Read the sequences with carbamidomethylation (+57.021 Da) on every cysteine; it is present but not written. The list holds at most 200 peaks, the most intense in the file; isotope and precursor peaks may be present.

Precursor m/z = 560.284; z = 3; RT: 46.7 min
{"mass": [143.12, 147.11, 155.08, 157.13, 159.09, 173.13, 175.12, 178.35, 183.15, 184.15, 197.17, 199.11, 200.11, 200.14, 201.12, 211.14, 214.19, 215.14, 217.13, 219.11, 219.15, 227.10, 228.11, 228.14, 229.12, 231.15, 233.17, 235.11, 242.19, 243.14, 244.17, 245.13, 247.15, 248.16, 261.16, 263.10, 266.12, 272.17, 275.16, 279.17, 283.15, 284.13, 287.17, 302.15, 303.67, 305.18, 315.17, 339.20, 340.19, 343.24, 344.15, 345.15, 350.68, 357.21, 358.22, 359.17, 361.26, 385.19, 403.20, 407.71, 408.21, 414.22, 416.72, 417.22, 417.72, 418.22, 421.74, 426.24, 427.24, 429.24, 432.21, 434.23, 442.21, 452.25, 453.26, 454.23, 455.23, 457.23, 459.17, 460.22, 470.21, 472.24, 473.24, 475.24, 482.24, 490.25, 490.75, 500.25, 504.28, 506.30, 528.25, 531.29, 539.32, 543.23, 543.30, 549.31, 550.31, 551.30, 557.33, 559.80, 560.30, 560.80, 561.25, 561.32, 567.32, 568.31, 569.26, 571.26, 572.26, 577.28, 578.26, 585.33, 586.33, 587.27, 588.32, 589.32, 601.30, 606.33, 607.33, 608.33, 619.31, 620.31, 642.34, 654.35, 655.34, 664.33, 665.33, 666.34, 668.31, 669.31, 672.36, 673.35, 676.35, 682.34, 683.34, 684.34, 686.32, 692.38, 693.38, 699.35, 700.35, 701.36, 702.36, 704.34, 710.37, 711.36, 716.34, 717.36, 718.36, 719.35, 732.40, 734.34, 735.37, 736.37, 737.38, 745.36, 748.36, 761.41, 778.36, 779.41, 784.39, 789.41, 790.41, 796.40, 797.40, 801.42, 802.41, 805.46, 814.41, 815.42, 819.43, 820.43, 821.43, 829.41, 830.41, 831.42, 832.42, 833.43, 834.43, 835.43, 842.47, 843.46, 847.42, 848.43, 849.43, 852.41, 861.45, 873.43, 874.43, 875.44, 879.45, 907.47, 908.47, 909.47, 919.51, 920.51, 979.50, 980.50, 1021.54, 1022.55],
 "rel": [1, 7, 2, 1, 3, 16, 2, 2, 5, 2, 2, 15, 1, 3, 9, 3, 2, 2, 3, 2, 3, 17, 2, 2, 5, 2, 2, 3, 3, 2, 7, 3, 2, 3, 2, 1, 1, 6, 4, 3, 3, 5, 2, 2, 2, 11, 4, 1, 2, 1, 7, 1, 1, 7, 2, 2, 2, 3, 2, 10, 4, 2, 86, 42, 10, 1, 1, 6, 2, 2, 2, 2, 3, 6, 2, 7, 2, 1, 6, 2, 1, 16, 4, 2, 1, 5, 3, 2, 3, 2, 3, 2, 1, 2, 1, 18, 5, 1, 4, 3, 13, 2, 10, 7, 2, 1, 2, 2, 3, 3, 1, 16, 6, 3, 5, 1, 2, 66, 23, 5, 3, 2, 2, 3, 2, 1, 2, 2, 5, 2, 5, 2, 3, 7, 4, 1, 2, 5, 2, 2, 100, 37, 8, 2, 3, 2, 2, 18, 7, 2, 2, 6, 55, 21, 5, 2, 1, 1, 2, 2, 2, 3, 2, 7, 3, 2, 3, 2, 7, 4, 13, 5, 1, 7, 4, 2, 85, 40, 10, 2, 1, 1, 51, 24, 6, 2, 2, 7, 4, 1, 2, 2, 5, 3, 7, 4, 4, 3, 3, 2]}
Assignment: KLDDIDFPEGPFGTK
Probability correct: 0.99
Competing matches: none close
PTMs: none
Chemical formula: C77H115N17O25
Share of listed intensity explained: 76%
Bond coverage: 13 of 14
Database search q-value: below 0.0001
Observed mass: 1677.830 Da
Matched peaks: 147.11 is y1, 155.08 is internal-GP, 199.11 is internal-PE-CO, 200.11 is internal-PE-CO 13C, 201.12 is internal-LD-CO, 214.19 is a2, 217.13 is internal-FP-CO, 227.10 is internal-PE, 228.11 is internal-PE 13C, 229.12 is internal-LD, 235.11 is internal-DF-CO, 242.19 is b2, 245.13 is internal-FP, 248.16 is y2, 263.10 is internal-DF, 266.12 is internal-PEG-H2O, 275.16 is y5²⁺, 284.13 is internal-PEG, 287.17 is y3-H2O, 302.15 is internal-GPF, 303.67 is y6²⁺, 305.18 is y3, 339.20 is b3-H2O, 340.19 is b3-NH3, 344.15 is internal-LDD, 345.15 is internal-LDD 13C, 350.68 is b6²⁺, 357.21 is b3, 358.22 is b3 13C, 359.17 is internal-GPFG, 403.20 is internal-PFGT, 407.71 is y8-H2O²⁺, 408.21 is y8-H2O²⁺ 13C, 416.72 is y8²⁺, 417.22 is y8²⁺ 13C, 417.72 is y8²⁺ 13C2, 418.22 is y8²⁺ 13C3, 452.25 is y4, 453.26 is y4 13C, 454.23 is b4-H2O, 457.23 is internal-LDDI, 459.17 is internal-DDID, 472.24 is b4, 473.24 is internal-IDFP, 490.25 is y9²⁺, 490.75 is y9²⁺ 13C, 528.25 is internal-PEGPF, 531.29 is y5-H2O, 549.31 is y5, 550.31 is y5 13C, 557.33 is a5, 567.32 is b5-H2O, 585.33 is b5, 586.33 is b5 13C, 588.32 is y6-H2O, 589.32 is y6-H2O 13C, 606.33 is y6, 607.33 is y6 13C, 608.33 is y6 13C2, 672.36 is a6, 673.35 is a6 13C, 682.34 is b6-H2O, 700.35 is b6, 701.36 is b6 13C, 702.36 is b6 13C2, 717.36 is y7-H2O, 718.36 is y7-H2O 13C, 735.37 is y7, 736.37 is y7 13C, 737.38 is y7 13C2, 814.41 is y8-H2O, 815.42 is y8-H2O 13C, 819.43 is a7, 820.43 is a7 13C, 821.43 is a7 13C2, 829.41 is b7-H2O, 830.41 is b7-H2O 13C, 831.42 is b7-H2O 13C2, 832.42 is y8, 833.43 is y8 13C, 834.43 is y8 13C2, 835.43 is y8 13C3, 847.42 is b7, 848.43 is b7 13C, 849.43 is b7 13C2, 979.50 is y9, 980.50 is y9 13C

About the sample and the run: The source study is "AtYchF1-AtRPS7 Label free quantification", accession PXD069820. Source organism: Arabidopsis thaliana. Conditions of this sample: material: whole seedlings; time: 11 days old. Proteins were proteolysed with trypsin. The instrument was Orbitrap Fusion Lumos, and the fragmentation method was HCD.